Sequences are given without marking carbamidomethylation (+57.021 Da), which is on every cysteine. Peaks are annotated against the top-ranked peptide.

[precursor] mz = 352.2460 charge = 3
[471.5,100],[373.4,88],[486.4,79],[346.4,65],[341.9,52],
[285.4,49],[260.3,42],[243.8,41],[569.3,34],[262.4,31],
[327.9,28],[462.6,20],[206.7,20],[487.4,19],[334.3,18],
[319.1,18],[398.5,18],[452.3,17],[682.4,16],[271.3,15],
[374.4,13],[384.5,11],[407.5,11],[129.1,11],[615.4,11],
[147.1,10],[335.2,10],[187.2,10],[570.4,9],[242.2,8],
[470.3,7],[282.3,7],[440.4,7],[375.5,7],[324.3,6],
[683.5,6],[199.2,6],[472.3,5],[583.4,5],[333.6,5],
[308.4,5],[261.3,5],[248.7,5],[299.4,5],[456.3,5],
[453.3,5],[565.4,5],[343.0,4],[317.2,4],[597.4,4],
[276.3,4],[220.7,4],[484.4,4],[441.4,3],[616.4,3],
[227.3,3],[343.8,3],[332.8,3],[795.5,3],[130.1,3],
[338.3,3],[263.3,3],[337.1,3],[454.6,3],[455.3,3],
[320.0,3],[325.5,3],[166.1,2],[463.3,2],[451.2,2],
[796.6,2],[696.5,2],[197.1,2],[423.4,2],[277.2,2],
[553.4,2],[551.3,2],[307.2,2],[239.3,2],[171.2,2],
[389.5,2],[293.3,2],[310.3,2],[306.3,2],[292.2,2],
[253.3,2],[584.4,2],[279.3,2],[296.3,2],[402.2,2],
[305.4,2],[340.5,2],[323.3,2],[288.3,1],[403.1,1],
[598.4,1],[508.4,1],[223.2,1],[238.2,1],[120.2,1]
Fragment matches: 147.1 y1, 260.3 y2, 373.4 y3, 187.2 y3^2, 486.4 y4, 243.8 y4^2, 615.4 y5, 308.4 y5^2, 407.5 y7^2, 471.5 y8^2, 440.4 b4, 220.7 b4^2, 569.3 b5, 285.4 b5^2, 682.4 b6, 341.9 b6^2, 795.5 b7, 129.1 y1-H2O, 324.3 b3-NH3, 398.5 b7^2 or y7-H2O^2, 346.4 parent-H2O^3, 374.4 y3 13C, 487.4 y4 13C, 570.4 b5 13C, 616.4 y5 13C, 683.5 b6 13C
Hits:
1) IKVVELLLK | 99%
PTMs: none; Formula: C51H95N11O12; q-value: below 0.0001; Taxon: Magallana gigas; Neutral mass: 1053.716 Da

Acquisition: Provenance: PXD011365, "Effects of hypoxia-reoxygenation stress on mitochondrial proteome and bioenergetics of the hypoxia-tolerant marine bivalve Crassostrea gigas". Source organism: Magallana gigas. Sample conditions: material: gill mitochondria; extract: phosphoprotein-enriched mitochondrial proteins. Digestion was done with trypsin. MS2 resolution: low (0.5 m/z tolerance).